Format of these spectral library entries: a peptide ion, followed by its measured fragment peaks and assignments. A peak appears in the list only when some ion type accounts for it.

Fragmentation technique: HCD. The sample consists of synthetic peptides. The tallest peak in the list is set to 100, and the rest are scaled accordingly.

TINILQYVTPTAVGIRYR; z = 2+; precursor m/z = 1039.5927
175.118|32 [y_1]
187.144|35 [a_2]
200.139|22 [internal IN-CO]
215.139|27 [b_2]
228.134|24 [internal IN]
329.182|100 [b_3]
338.185|12 [y_2]
341.217|18 [internal INI]
414.272|23 [a_4]
424.256|12 [b_4-H2O]
442.267|70 [b_4]
555.346|12 [b_5]
753.911|13 [y_13-NH3(2+)]
818.971|11 [y_14(2+)]
846.472|14 [b_7]
924.013|11 [y_16-NH3(2+)]
932.518|20 [y_16(2+)]
1015.570|47 [y_9-NH3]
1030.575|28 [parent-H2O(2+)]
1031.077|59 [parent-NH3(2+)]
1032.594|48 [y_9]
1116.615|43 [y_10-NH3]
1133.640|26 [y_10]
1215.678|32 [y_11-NH3]
1232.723|26 [y_11]
1378.748|33 [y_12-NH3]
1395.778|22 [y_12]
1506.781|32 [y_13-NH3]
1523.822|20 [y_13]
Match confidence: 0.99